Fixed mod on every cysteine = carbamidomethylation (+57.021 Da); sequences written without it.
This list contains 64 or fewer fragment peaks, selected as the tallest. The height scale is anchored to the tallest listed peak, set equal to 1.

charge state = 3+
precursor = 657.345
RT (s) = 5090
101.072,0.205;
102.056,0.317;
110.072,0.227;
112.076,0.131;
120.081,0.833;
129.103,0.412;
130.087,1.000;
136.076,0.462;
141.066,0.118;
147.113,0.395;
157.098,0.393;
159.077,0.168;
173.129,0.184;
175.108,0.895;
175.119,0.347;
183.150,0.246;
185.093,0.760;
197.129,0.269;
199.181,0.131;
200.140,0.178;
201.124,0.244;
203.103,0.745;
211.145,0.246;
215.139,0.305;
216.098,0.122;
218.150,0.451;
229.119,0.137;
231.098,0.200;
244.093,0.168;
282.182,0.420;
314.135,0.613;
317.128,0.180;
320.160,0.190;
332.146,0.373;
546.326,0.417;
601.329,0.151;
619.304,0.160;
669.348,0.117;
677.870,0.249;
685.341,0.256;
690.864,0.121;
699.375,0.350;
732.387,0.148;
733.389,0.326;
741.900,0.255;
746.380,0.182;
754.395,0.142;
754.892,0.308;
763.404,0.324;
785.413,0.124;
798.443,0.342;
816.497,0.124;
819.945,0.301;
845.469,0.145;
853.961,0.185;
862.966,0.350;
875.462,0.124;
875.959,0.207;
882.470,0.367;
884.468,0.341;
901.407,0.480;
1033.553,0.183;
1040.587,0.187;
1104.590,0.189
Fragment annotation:
101.072: imm(Q)
102.056: imm(E)
110.072: imm(H)
129.103: y1-H2O
130.087: y1-NH3
147.113: y1
175.108: a2
185.093: b2-H2O
200.140: y2-H2O
201.124: y2-NH3
203.103: b2
216.098: QD-CO internal
218.150: y2
231.098: TE internal
244.093: QD internal
314.135: b3-H2O
332.146: b3
690.864: y12-NH3++
699.375: y12++
754.395: y13-H2O++
754.892: y13-NH3++
763.404: y13++
816.497: y7
819.945: y14++
875.462: y15-H2O++
875.959: y15-NH3++
884.468: y15++
1040.587: y9
Rank 1: TTELQDELSHLRSQ(deam)IAK
Match probability: 0.95
Modified residues: deamidation on Q14
Formula: C83H140N24O31
Calculated monoisotopic mass: 1969.0116 Da
Share of listed intensity explained: 51%
Cleavages seen: 8 of 16
From protein: Mitochondrial fission regulator 1-like (MTFR1L, Q9H019)
Location: 128-144
Species: Homo sapiens
Measured neutral mass: 1969.013 Da
Residues whose order the peaks leave open: D6-L8, S9-H10, L11-I15

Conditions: In terms of species, the sample is from Homo sapiens. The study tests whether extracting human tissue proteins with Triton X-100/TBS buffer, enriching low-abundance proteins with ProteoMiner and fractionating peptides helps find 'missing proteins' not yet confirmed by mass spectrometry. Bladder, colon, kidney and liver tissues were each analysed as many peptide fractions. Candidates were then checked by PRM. The sample: material: kidney tissue; method: LC-MS/MS, Q Exactive HF. Digested with trypsin. Fragmentation by HCD.